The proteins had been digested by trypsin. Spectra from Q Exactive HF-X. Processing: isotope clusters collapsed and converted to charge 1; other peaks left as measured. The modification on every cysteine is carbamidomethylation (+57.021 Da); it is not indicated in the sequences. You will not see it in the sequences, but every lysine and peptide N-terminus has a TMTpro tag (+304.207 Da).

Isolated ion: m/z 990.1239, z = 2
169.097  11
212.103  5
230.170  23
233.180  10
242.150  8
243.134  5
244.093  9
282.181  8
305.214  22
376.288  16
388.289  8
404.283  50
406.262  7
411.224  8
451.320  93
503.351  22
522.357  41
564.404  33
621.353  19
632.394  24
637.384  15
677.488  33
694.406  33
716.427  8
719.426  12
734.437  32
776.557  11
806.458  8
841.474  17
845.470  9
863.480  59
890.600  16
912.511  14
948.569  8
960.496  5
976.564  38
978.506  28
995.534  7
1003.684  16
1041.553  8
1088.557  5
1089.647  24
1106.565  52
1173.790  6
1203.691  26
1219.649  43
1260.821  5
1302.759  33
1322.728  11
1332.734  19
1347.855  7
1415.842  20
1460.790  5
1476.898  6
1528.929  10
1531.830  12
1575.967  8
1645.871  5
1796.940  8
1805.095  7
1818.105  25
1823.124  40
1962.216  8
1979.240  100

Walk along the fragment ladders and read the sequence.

The precursor at m/z 990.1239, charge 2+, has a neutral mass of 1978.233 Da.

y ladder (C-terminus first), start = water + proton (19.018):
y1 451.320: +432.302 = K(+304.21)
y2 564.404: +113.084 = L/I
y3 677.488: +113.084 = L/I
y4 776.557: +99.069 = V
y5 890.600: +114.043 = N
y6 1003.684: +113.084 = L/I
y8 1173.790: +170.106 = possibly A + V, or G + L/I
y9 1260.821: +87.031 = S
y10 1347.855: +87.034 = S
y11 1476.898: +129.043 = E
y12 1575.967: +99.069 = V
Final y -> MH+: 403.27 = V with the terminal +304.21

b ladder, starting at 1.007 for a proton, read from the N-terminus:
b1 404.283: +403.276 = V with the terminal +304.21
b2 503.351: +99.068 = V
b3 632.394: +129.043 = E
b4 719.426: +87.032 = S
b5 806.458: +87.032 = S
b6 863.480: +57.022 = G
b7 976.564: +113.084 = L/I
b8 1089.647: +113.083 = L/I
b9 1203.691: +114.044 = N
b10 1302.759: +99.068 = V
b11 1415.842: +113.083 = L/I
b12 1528.929: +113.087 = L/I
What is left from the last b ion to MH+ less water: 432.30 = K(+304.21)

The peptide VVESSGILNVLIK is the match, with a theoretical mass of 1978.232 Da. Note that the steps do not separate L from I.

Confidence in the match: very high, 99%
Fragment matches:
ion	m/z
y1	451.32
y2	564.40
y3	677.49
y4	776.56
y5	890.60
y6	1003.68
y8	1173.79
y9	1260.82
y10	1347.86
y11	1476.90
y12	1575.97
b1	404.28
b2	503.35
b3	632.39
b4	719.43
b5	806.46
b6	863.48
b7	976.56
b8	1089.65
b9	1203.69
b10	1302.76
b11	1415.84
b12	1528.93
b6-H2O	845.47
a1	376.29
a7	948.57
prec	1979.24
intact tag	305.21